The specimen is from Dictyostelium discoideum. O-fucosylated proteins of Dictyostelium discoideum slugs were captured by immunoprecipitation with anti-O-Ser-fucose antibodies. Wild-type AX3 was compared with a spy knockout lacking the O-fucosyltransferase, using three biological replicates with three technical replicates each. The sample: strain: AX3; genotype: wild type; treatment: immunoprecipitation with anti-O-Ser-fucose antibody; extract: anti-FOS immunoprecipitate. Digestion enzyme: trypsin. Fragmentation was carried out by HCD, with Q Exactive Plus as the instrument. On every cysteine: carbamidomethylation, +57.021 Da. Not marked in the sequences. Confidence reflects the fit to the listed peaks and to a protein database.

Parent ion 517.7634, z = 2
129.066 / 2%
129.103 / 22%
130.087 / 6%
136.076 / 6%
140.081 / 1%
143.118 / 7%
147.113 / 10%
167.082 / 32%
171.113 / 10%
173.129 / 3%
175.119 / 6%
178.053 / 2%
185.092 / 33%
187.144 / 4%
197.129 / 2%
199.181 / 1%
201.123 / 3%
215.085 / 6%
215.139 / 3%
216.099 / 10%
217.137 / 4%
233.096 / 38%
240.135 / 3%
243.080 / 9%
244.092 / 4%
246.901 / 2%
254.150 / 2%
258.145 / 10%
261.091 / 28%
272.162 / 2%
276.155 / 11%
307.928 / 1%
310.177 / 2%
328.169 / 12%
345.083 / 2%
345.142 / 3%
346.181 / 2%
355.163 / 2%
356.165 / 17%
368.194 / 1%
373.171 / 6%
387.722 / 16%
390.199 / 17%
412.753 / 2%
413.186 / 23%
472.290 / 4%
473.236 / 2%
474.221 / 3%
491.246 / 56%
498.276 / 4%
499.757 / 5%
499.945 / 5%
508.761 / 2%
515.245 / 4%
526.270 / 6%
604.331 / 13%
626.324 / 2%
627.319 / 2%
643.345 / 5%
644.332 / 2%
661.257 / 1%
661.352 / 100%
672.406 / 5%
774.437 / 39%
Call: EMIGLTNEK
Match probability: 0.99
Close rivals: none found
Mods: none; Calculated mass: 1033.5114 Da; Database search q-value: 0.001; Order taken from the database: E1-M2
Matched peaks:
129.066 / 2% unassigned
129.103 / 22% y1-H2O
130.087 / 6% y1-NH3
136.076 / 6% unassigned
140.081 / 1% unassigned
143.118 / 7% int(IG-CO)
147.113 / 10% y1
167.082 / 32% unassigned
171.113 / 10% int(IG)
173.129 / 3% unassigned
175.119 / 6% unassigned
178.053 / 2% unassigned
185.092 / 33% unassigned
187.144 / 4% int(LT-CO)
197.129 / 2% int(LT-H2O)
199.181 / 1% unassigned
201.123 / 3% unassigned
215.085 / 6% unassigned
215.139 / 3% int(LT)
216.099 / 10% int(TN)
217.137 / 4% unassigned
233.096 / 38% a2
240.135 / 3% unassigned
243.080 / 9% b2-H2O
244.092 / 4% int(NE)
246.901 / 2% unassigned
254.150 / 2% int(GLT-H2O)
258.145 / 10% y2-H2O
261.091 / 28% b2
272.162 / 2% int(GLT)
276.155 / 11% y2
307.928 / 1% unassigned
310.177 / 2% unassigned
328.169 / 12% unassigned
345.083 / 2% unassigned
345.142 / 3% int(TNE)
346.181 / 2% a3
355.163 / 2% unassigned
356.165 / 17% b3-H2O
368.194 / 1% unassigned
373.171 / 6% y3-NH3
387.722 / 16% y7^2
390.199 / 17% y3
412.753 / 2% unassigned
413.186 / 23% b4-H2O
472.290 / 4% unassigned
473.236 / 2% y4-H2O
474.221 / 3% y4-NH3
491.246 / 56% y4
498.276 / 4% unassigned
499.757 / 5% unassigned
499.945 / 5% unassigned
508.761 / 2% prec-H2O^2
515.245 / 4% unassigned
526.270 / 6% b5-H2O
604.331 / 13% y5
626.324 / 2% unassigned
627.319 / 2% b6-H2O
643.345 / 5% y6-H2O
644.332 / 2% y6-NH3
661.257 / 1% unassigned
661.352 / 100% y6
672.406 / 5% unassigned
774.437 / 39% y7